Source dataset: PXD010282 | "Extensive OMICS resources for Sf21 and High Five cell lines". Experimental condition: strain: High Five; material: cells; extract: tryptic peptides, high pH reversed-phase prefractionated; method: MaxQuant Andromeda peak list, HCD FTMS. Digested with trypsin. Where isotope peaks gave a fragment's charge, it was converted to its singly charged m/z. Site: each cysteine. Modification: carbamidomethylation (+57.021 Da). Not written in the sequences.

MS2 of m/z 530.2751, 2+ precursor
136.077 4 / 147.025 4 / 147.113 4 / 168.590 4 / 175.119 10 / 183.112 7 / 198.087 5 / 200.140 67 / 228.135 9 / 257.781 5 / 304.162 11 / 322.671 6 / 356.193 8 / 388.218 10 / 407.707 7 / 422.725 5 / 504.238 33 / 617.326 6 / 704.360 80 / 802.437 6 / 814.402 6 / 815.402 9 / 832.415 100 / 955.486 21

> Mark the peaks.
y1 +R	175.119
y2 +E	304.162
y4 +AE	504.238
y5 +I	617.326
y6 +S	704.360
y7 +Q	832.415
b2 +NL	228.135
b3 +Q	356.193
y7-H2O	814.402
y7-H2O(2+)	407.707
a2	200.140

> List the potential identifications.
NLQSIAEER, 0.99

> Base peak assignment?
m/z: 832.415 | Ion: y7 | Description: the last 7 residues (QSIAEER), charge 1+

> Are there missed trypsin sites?
The peptide contains none.